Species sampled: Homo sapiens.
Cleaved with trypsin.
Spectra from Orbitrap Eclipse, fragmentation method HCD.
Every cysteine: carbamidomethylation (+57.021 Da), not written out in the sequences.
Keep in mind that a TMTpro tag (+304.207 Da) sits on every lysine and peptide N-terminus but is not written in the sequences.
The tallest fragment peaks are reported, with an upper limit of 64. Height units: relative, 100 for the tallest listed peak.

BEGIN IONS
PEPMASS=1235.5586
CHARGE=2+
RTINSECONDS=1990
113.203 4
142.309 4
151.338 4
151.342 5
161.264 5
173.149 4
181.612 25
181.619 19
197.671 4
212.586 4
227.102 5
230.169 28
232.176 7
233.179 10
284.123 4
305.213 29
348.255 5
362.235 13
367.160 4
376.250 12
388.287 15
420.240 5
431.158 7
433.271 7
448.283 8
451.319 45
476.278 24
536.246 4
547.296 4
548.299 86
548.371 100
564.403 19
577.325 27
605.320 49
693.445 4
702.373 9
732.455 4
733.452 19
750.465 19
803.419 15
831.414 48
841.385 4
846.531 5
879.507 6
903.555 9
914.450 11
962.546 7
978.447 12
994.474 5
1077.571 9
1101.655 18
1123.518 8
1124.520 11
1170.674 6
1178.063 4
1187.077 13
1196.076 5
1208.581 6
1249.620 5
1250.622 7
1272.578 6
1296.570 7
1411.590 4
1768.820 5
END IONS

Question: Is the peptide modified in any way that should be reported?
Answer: Yes, it is modified: phosphorylation on T11.

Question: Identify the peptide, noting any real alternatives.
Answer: GNEPEYEGDDT[Phospho]EGELK
Match probability: 99%

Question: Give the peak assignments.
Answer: {"b3": 605.320, "b5": 831.414, "y1": 451.319, "whole tag": 305.213, "a3": 577.325, "b2": 476.278, "y2": 564.403, "y4": 750.465, "a5": 803.419, "b1": 362.235, "b7 isotope": 1124.520, "y7-H3PO4": 1077.571, "b4": 702.373, "a2": 448.283, "b7": 1123.518, "y9-H3PO4 isotope": 1250.622, "y6-H3PO4": 962.546, "y5": 879.507, "b6": 994.474, "y9-H3PO4": 1249.620, "y3": 693.445, "y4-H2O": 732.455}

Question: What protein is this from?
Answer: Mitogen-activated protein kinase kinase kinase 4 (MAP3K4, Q9Y6R4), residues 437 to 452.

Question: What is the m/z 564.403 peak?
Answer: At m/z 564.403 the ion is y2, which denotes the last 2 residues (LK), charge 1+.

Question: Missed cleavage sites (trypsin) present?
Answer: No missed sites.